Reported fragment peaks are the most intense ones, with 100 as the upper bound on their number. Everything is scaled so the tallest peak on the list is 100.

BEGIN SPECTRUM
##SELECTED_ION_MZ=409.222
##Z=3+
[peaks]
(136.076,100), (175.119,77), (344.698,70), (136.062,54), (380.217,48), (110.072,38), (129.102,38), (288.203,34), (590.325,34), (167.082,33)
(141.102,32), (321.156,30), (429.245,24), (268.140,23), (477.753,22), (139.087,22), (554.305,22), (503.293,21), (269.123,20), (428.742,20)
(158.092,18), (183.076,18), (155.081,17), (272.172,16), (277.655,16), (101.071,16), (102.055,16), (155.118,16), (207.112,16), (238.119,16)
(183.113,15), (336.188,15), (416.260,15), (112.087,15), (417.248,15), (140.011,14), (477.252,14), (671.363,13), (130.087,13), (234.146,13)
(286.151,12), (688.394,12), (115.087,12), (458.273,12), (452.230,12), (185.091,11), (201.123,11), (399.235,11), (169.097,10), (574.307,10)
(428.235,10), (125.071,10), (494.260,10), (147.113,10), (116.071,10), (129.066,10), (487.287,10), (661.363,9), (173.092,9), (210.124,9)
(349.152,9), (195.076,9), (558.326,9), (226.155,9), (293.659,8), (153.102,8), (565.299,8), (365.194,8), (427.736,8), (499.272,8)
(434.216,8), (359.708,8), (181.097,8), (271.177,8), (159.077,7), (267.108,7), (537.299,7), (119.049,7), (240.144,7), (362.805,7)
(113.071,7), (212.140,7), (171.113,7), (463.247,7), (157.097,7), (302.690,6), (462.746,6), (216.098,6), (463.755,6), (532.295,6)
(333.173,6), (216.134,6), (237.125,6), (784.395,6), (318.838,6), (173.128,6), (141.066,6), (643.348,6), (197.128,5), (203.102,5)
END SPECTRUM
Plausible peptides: {"KTTYAASSQIR": 0.99}
Modifications: none; Matched intensity: 26%; Cleavages seen: 7 of 10; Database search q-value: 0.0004; From protein: Small ribosomal subunit protein eS1 (rps1, Q871N9); Residues: 152-162; Observed mass: 1224.644 Da; Stretches of unproven order: K1-Y4
Marked peaks:
| m/z | ion |
|---|---|
| 101.071 | Q immonium |
| 112.087 | R-NH3 immonium |
| 136.076 | Y immonium |
| 157.097 | b3-H2O++ |
| 158.092 | y1-NH3 |
| 175.119 | y1 |
| 212.140 | b2-H2O |
| 271.177 | y2-NH3 |
| 288.203 | y2 |
| 399.235 | y3-NH3 |
| 416.260 | y3 |
| 494.260 | b4 |
| 503.293 | y4 |
| 537.299 | a5 |
| 565.299 | b5 |
| 590.325 | y5 |
| 643.348 | y6-H2O |
| 661.363 | y6 |

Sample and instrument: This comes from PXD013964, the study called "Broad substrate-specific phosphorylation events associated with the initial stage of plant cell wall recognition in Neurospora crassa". Material from Neurospora crassa was analysed. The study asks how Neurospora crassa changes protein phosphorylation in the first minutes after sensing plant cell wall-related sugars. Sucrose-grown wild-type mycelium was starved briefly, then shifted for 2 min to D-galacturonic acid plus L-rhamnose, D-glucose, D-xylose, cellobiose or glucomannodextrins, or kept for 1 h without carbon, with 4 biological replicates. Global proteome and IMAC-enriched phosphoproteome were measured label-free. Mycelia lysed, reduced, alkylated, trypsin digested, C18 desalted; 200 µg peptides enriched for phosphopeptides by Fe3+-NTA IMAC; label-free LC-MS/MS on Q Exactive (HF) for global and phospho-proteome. Sample details: strain: FGSC 2489; genotype: wild type; medium: Vogel's salts, pre-grown on 2% sucrose; treatment: glucomannodextrins; dose: 2 mM; time: 2 minute; extract: IMAC phosphopeptide enrichment. The proteins underwent trypsin digestion.